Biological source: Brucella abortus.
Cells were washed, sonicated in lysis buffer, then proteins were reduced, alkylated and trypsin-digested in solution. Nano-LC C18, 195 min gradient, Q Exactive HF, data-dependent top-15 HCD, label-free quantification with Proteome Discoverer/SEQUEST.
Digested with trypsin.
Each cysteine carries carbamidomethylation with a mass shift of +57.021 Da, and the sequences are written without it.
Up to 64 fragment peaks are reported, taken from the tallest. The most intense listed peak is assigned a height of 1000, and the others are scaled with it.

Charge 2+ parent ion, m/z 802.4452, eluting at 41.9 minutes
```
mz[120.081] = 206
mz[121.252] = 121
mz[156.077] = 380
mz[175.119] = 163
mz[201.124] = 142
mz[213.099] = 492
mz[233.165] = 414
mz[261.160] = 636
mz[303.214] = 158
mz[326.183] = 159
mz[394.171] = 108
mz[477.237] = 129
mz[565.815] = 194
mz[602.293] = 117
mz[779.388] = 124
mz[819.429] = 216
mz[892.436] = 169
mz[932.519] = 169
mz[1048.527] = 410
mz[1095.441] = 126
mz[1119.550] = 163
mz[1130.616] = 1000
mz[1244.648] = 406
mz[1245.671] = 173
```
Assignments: [(120.081, "imm F"), (175.119, "y1"), (233.165, "a2"), (261.160, "b2"), (303.214, "y2"), (565.815, "y10 2+"), (819.429, "y7"), (932.519, "y8"), (1130.616, "y10"), (1244.648, "y11")]
First choice: IFVNPTIVQSSDKR (99%)
PTMs: none
Molecular formula: C71H118N20O22
Intensity explained: 56%
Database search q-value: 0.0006
Measured neutral mass: 1602.876 Da